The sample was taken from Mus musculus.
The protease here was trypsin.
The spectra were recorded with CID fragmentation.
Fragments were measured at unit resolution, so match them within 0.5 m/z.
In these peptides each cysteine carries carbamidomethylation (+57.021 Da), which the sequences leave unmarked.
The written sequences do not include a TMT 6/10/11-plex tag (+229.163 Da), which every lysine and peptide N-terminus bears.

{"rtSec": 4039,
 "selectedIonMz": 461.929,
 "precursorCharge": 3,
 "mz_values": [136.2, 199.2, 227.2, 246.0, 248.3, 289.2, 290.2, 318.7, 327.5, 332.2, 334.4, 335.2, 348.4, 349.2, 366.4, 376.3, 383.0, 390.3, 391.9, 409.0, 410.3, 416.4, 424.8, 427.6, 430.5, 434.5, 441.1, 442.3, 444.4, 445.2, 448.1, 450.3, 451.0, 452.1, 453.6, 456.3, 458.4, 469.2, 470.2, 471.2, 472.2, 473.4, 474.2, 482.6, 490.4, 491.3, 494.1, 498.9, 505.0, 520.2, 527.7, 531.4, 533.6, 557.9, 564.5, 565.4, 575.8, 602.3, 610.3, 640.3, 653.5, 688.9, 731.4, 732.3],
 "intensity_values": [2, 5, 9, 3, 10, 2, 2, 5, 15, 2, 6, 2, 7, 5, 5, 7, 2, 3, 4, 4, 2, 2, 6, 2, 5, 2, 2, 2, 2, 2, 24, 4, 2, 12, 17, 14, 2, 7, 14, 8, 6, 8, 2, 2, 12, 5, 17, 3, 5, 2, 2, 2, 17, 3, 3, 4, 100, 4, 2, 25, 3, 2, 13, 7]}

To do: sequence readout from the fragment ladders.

Charge 3+ and m/z 461.929 put the neutral mass of the precursor at 1382.765 Da.

Stepping through the y ions from the C-terminus, beginning from water plus a proton (19.018):
y1 376.3: +357.3 = K(+229.16)
y2 490.4: +114.1 = N
y3 653.5: +163.1 = Y
From: last y ion; to: whole peptide (MH+); difference: 730.3 = residues not identified by this step

b ladder, read from the N-terminal end, beginning with a proton (1.007):
b? 531.4: +530.4 = possibly D + W, after taking off the terminal +229.16 (order not shown)
b? 602.3: +70.9 = A
b? 731.4: +129.1 = E
What is left from the last b ion to MH+ less water: 634.4 = residues not identified by this step

Putting the steps together: [530.4]AEYNK. This is not a full sequence.

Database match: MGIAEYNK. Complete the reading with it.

530.4 Da is [TMT6plex]-MGI, whose residues add up to 530.309.
Calculated mass 1382.763 Da; observed 1382.765 Da.

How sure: high
Assigned peaks:
ion	m/z
y1	376.3
y2	490.4
y3	653.5
y3^2	327.5
y4^2	391.9
b3	531.4
b4	602.3
b5	731.4
b6^2	448.1
y2-NH3	473.4
a2	390.3
precursor-H2O^3	456.3
imm(Y)	136.2
y2-NH3 M+1	474.2
y2 M+1	491.3
b5 M+1	732.3